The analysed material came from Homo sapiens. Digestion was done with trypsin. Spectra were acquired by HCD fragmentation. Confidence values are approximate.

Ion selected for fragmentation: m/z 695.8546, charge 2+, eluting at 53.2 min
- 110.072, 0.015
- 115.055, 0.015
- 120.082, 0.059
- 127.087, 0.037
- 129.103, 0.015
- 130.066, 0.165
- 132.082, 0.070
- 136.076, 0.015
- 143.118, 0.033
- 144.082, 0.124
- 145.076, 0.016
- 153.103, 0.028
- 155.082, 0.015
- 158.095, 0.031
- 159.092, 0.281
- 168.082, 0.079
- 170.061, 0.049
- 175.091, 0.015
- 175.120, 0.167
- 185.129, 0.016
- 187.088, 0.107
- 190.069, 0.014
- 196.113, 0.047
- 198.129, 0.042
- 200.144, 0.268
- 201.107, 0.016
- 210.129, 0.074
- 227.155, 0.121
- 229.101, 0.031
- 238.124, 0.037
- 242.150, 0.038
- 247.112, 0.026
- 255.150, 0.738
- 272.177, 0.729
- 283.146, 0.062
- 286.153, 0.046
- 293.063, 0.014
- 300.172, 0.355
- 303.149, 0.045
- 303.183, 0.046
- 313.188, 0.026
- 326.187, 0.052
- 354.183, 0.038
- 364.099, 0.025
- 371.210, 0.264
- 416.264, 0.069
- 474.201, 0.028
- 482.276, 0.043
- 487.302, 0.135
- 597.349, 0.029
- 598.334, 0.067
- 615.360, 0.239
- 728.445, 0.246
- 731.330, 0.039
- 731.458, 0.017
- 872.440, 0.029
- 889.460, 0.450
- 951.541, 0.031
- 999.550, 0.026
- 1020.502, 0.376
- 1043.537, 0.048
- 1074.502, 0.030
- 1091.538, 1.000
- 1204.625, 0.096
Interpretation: WLAMC[Carbamidomethyl]IQ[Deamidated]ALQR (confidence 99%)
Mods: carbamidomethylation on C5 and deamidation on Q7 | Formula: C61H99N17O16S2 | Calculated monoisotopic mass: 1389.6897 Da | Precursor error: +3.5 ppm | Share of listed intensity explained: 55% | Bonds covered: 7 of 10 | Source protein: Archaemetzincin-1 (AMZ1, Q400G9) | Residues: 410-420 | Organism: Homo sapiens
What each peak is: 175.120 y1, 416.264 y3, 487.302 y4, 889.460 y7, 1020.502 y8, 1091.538 y9, 1204.625 y10, 300.172 b2, 371.210 b3, 158.095 y1-17, 286.153 y2-17, 872.440 y7-17, 272.177 a2, 185.129 internal LA, 242.150 internal LQ, 313.188 internal ALQ, 474.201 internal C[Carbamidomethyl]IQ[Deamidated]A, 159.092 imm W